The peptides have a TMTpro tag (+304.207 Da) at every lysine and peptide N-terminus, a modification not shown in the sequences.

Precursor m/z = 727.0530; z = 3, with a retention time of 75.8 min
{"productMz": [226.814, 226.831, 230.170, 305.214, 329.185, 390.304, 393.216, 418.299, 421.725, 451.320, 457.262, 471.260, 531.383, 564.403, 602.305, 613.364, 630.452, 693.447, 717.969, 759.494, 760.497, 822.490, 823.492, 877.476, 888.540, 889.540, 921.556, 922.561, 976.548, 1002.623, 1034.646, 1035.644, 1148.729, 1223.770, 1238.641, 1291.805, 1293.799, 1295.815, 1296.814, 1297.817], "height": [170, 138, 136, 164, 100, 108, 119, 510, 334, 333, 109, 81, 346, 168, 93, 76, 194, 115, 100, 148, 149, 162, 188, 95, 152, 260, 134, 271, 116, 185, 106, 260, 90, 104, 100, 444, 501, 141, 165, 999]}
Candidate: THNQGVFDVYTPDILR (0.90)
Modified residues: only the fixed ones
Chemical formula: C92[13C]7H152N24[15N]2O29
Calculated monoisotopic mass: 2178.1394 Da
Mass error: -1.0 ppm
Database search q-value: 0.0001
Precursor neutral mass: 2178.137 Da
Stretches of unproven order: T1-N3, F7-D8, Y10-T11, P12-R16
Fragment matches:
613.364	y5
877.476	y7
976.548	y8
1238.641	y10
329.185	b3^2
393.216	b4^2
421.725	b5^2
471.260	b6^2
602.305	b8^2
305.214	whole tag

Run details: Digestion of the proteins employed trypsin. Acquisition instrument: Orbitrap Fusion Lumos.